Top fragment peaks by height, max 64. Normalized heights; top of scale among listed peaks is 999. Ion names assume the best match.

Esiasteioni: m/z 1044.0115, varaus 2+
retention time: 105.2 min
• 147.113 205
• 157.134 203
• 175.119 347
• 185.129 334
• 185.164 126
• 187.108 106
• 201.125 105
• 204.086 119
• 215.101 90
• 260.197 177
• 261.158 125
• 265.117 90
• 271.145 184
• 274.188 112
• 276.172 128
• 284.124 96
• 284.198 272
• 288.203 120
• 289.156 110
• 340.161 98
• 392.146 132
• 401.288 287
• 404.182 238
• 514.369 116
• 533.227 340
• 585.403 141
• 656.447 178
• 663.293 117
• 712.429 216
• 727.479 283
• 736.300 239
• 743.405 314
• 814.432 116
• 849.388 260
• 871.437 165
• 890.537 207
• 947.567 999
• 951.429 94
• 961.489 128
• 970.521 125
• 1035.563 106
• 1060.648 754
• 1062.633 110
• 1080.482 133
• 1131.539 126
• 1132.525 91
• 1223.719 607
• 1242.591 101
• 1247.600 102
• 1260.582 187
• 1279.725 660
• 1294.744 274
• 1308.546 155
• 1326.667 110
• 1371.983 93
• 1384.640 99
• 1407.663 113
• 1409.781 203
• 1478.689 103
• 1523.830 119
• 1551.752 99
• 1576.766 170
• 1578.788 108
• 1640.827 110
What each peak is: y9 (947.567), y10 (1060.648), y11 (1223.719), y1 (175.119), y3 (401.288), y7 (727.479), y12 (1294.744), y8 (890.537), y13 (1409.781), y6 (656.447), y5 (585.403), y2 (288.203), y14 (1523.830), y4 (514.369), a2 (187.108), b3-H2O (284.124), b2 (215.101)
Best match: VDSDM[+15.9949]NDAYLGYAAAIILR
Certainty: confident
Molecular formula: C91H143N23O31S
Monoisotopic mass: 2086.0041 Da
Mass error: +2.1 ppm
Bond coverage: 15 of 18
Order not fixed by the main ion series: V1-D2, S3-M5

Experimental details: Taxon: Homo sapiens. The sample: material: wound fluid; clinical group: fingertip amputation wound; treatment: silicone finger cap. Protease: trypsin. Acquired on Q Exactive HF.